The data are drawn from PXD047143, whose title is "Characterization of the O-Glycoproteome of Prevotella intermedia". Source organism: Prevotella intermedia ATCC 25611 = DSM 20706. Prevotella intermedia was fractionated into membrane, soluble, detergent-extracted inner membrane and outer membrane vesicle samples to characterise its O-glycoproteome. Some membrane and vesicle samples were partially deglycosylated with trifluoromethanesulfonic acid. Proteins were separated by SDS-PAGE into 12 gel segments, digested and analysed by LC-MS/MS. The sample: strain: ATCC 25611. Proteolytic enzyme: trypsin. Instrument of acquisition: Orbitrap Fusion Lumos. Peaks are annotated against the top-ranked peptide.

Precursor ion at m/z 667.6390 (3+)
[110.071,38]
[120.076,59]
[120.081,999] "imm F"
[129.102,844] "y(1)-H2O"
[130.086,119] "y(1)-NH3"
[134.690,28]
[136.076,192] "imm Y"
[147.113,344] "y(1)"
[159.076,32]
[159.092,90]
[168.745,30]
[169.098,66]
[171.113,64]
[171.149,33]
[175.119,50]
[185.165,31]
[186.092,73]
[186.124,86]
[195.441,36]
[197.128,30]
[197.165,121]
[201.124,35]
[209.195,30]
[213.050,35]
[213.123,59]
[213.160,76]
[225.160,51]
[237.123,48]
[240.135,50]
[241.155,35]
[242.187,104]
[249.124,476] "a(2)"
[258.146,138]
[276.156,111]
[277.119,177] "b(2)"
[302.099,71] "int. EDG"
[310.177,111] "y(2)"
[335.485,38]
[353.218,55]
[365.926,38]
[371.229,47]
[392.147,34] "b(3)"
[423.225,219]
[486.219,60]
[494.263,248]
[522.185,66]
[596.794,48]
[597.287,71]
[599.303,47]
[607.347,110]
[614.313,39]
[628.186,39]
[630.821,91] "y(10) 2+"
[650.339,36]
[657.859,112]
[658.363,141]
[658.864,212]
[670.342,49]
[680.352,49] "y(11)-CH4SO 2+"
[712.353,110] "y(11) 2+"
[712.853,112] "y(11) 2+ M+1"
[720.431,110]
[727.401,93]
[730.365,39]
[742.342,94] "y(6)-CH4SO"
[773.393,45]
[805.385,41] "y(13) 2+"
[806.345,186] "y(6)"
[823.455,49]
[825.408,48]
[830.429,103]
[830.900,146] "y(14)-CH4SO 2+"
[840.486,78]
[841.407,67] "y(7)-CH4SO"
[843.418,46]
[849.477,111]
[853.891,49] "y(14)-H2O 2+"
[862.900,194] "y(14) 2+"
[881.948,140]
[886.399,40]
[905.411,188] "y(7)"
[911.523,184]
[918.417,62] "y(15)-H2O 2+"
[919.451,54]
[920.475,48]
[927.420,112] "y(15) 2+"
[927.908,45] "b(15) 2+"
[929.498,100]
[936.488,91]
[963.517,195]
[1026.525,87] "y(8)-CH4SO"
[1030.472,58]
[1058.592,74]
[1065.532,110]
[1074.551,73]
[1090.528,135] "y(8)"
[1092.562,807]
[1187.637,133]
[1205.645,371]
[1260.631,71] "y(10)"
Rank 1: FEDGEYGIK(cam)VGYM(ox)EYK
Certainty: good
Alternatives: nothing close
PTMs: carbamidomethylation on K9 and oxidation on M13 | Elemental formula: C91H129N19O30S | Theoretical neutral mass: 1999.8873 Da | Error: +3.9 ppm | Intensity explained: 44% | Bonds covered: 10 of 15 | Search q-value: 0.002 | Precursor neutral mass: 1999.895 Da | Order taken from the database: G4-E5, G7-I8, G11-E14